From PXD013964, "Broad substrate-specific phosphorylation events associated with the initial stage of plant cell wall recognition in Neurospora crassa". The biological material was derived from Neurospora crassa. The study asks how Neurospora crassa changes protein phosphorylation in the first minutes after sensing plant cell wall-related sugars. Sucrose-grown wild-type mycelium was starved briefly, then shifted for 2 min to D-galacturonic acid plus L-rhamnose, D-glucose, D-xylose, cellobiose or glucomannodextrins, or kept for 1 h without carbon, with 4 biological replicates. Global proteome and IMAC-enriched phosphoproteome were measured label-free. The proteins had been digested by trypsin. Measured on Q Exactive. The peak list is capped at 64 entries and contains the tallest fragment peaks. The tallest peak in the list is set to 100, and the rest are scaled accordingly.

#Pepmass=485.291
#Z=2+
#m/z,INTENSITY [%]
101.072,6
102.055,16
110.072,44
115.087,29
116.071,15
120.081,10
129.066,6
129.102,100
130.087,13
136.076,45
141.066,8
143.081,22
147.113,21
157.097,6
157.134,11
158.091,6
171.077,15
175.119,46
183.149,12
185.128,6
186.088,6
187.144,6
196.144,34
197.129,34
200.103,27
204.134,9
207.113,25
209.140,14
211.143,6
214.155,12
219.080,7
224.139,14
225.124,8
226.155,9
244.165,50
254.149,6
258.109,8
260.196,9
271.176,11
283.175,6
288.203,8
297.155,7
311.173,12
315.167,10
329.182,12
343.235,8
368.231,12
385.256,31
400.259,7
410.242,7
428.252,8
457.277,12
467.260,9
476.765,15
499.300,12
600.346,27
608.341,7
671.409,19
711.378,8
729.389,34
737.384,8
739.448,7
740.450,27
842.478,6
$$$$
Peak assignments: 147.11 is y1, 244.17 is y2, 343.24 is y3, 671.41 is y7, 143.08 is b2, 200.10 is b3, 129.10 is y1-H2O, 130.09 is y1-NH3, 226.16 is y2-H2O, 115.09 is a2
Peptide call: AAGVGGTIVPK, secure
Modified residues: none; Chemical formula: C43H76N12O13; Matched intensity: 28%; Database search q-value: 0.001; Species: Neurospora crassa; Observed mass: 968.567 Da